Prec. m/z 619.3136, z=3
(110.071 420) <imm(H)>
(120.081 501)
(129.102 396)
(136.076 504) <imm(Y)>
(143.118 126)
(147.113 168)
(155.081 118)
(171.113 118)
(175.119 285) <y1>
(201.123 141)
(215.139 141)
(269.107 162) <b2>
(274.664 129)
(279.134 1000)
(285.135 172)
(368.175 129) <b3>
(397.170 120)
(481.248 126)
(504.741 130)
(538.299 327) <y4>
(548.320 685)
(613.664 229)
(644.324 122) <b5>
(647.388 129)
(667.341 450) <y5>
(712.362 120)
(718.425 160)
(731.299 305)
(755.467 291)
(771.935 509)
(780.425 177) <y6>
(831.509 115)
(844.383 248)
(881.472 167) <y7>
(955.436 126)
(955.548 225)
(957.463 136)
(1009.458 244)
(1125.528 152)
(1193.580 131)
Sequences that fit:
#1 MHVYLTTETLEYLSR (0.99)
Elemental formula: C83H130N20O26S | Theoretical neutral mass: 1854.9186 Da | Share of listed intensity explained: 28% | Cleavages seen: 8 of 14 | Cleavage: one end was not made by the enzyme | Order not fixed by the main ion series: M1-H2, Y4-L5, T6-E8, Y12-S14

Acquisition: The digestion used trypsin. MS2 spectra: HCD, acquired on Orbitrap Exploris 480.